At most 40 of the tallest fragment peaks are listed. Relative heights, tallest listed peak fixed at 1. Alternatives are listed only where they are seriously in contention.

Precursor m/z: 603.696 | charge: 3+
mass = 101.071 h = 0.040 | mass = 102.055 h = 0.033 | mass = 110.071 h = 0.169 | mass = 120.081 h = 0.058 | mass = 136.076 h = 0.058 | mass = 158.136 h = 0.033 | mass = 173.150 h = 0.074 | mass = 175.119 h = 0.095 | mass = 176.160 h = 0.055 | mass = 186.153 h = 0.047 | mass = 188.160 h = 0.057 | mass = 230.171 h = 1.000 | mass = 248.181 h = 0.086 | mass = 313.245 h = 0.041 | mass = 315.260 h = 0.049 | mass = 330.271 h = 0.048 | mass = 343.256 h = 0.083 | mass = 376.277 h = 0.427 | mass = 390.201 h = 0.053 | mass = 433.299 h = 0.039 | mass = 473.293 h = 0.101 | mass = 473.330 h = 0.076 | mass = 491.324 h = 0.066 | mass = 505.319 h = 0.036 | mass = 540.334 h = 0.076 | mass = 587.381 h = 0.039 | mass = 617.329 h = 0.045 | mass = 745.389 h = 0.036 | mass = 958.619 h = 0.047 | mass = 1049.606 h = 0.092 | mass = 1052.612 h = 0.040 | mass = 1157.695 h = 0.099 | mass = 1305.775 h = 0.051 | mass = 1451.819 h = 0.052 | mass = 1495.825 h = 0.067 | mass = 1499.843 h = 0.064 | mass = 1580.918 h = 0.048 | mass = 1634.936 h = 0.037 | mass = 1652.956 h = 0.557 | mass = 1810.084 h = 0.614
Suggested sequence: [+229.1629]-LQK[+229.1629]EAEFEK[+229.1629] (firm, 99%)
Chemical formula: C74[13C]12H140N15[15N]3O23
Monoisotopic mass: 1808.0652 Da
Bonds covered: 4 of 8
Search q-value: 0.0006
Taxon: Homo sapiens
Ions assigned: 101.07 = imm(Q); 102.06 = imm(E); 120.08 = imm(F); 230.17 = tag ion; 315.26 = a1; 343.26 = b1; 376.28 = y1; 505.32 = y2; 1157.70 = b6

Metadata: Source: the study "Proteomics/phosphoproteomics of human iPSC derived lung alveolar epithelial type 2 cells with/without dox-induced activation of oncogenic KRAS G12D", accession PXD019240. The sample was prepared from Homo sapiens. Experimental condition: strain: iPSC line with NKX2-1 GFP and SFTPC tdTomato reporters; material: iPSC-derived alveolar epithelial type 2 cells; genotype: doxycycline-inducible KRAS G12D in AAVS1; extract: whole proteome; tmt mix: doxycycline vs vehicle. Proteins were cut into peptides with trypsin. For these measurements the instrument was Q Exactive HF-X. These are deconvoluted peaks, so an ion of higher charge, the precursor included, can appear at its 1+ m/z.